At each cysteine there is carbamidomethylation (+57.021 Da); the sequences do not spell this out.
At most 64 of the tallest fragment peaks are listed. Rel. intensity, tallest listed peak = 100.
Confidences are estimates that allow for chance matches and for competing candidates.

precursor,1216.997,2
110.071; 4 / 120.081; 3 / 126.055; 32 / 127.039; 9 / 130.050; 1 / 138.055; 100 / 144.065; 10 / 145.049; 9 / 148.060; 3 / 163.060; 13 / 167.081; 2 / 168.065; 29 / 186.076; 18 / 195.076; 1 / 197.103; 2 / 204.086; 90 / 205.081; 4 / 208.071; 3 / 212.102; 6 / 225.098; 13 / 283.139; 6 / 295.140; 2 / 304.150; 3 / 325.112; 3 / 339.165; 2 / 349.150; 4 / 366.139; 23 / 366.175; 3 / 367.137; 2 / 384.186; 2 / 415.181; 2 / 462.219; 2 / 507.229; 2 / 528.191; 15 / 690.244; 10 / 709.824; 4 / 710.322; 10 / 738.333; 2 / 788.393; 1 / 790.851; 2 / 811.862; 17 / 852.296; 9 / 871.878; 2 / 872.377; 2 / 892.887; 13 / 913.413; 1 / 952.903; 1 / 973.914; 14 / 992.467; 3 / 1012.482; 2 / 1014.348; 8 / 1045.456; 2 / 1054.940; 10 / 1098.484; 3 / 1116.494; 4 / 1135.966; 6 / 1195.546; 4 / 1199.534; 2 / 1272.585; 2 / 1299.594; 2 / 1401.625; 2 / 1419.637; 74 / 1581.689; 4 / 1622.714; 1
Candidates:
  SHPN[Glycan:HexNAc2Hex5]ATFSAVGE, probability 0.90
Modifications: an N-glycan of composition HexNAc2Hex5 on N4; Formula: C98H153N17O54; Backbone bonds with an ion: 6 of 11; Neutral mass: 2431.979 Da; Stretches of unproven order: S1-H2, P3-A5, T6-F7, S8-A9
Fragment annotation:
| m/z | ion |
|---|---|
| 148.060 | y1 |
| 205.081 | y2 |
| 304.150 | y3 |
| 462.219 | y5 |
| 992.467 | y10 |
| 225.098 | b2 |
| 507.229 | b5 |
| 913.413 | b9 |
| 1012.482 | b10 |
| 130.050 | y1-H2O |
| 197.103 | a2 |
| 138.055 | HexNAc fragment |
| 144.065 | HexNAc fragment |
| 168.065 | HexNAc-2H2O |
| 186.076 | HexNAc-H2O |
| 204.086 | HexNAc |
| 366.139 | HexHexNAc |
| 528.191 | Hex2HexNAc |
| 811.862 | Y2++ |
| 892.887 | Y3++ |
| 973.914 | Y4++ |
| 1054.940 | Y5++ |
| 1419.637 | Y1 |
| 1622.714 | Y2 |
| 212.102 | int(PN) |
| 283.139 | int(PNA) |
| 384.186 | int(PNAT) |
| 110.071 | Imm-H |
| 120.081 | Imm-F |

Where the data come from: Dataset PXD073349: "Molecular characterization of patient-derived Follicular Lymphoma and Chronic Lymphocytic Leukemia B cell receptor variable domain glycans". Sample source (organism): Homo sapiens. Sample conditions: material: B cell receptor immunoglobulin (gel band); isotype: IgM. Cleaved with Glu-C. Recorded on Orbitrap Exploris 480.